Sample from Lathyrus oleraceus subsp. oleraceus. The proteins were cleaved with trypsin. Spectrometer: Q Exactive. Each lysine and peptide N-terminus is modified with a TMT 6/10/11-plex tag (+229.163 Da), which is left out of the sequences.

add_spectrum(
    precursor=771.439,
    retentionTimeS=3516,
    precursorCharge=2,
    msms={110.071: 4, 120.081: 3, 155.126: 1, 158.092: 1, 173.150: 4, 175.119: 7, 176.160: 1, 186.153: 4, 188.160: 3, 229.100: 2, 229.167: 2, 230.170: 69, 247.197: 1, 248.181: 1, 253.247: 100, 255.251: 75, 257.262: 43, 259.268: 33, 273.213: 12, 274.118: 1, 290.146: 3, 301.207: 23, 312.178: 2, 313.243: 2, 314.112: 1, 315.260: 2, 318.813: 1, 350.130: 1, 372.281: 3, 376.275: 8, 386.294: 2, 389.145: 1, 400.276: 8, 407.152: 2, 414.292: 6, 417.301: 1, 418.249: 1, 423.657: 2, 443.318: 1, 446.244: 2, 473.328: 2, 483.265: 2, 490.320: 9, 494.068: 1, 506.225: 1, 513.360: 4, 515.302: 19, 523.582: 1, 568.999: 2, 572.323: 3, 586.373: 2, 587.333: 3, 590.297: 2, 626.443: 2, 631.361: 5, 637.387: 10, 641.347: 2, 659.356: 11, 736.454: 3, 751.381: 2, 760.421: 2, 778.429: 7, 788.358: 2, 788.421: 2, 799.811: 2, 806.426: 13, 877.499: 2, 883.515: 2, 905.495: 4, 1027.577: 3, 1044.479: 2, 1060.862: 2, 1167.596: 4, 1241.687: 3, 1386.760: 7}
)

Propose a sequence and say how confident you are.
AVDGSFVFNK
Conf.: 99%
Other contenders: none found

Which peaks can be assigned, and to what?
376.275 -> y1 +K | 490.320 -> y2 +N | 637.387 -> y3 +F | 736.454 -> y4 +V | 1027.577 -> y7 +GSF | 301.207 -> b1 +A | 400.276 -> b2 +V | 515.302 -> b3 +D | 572.323 -> b4 +G | 659.356 -> b5 +S | 806.426 -> b6 +F | 905.495 -> b7 +V | 641.347 -> b5-H2O | 788.421 -> b6-H2O | 273.213 -> a1 | 372.281 -> a2 | 631.361 -> a5 | 778.429 -> a6 | 877.499 -> a7 | 120.081 -> imm. F | 230.170 -> cleaved tag

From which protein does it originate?
Guanosine nucleotide diphosphate dissociation inhibitor (KIW84_071644, A0A9D4VKR1, Pisum sativum), residues 103 to 112 (not unique: other genes encoding it, 3).

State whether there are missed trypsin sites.
No site was missed.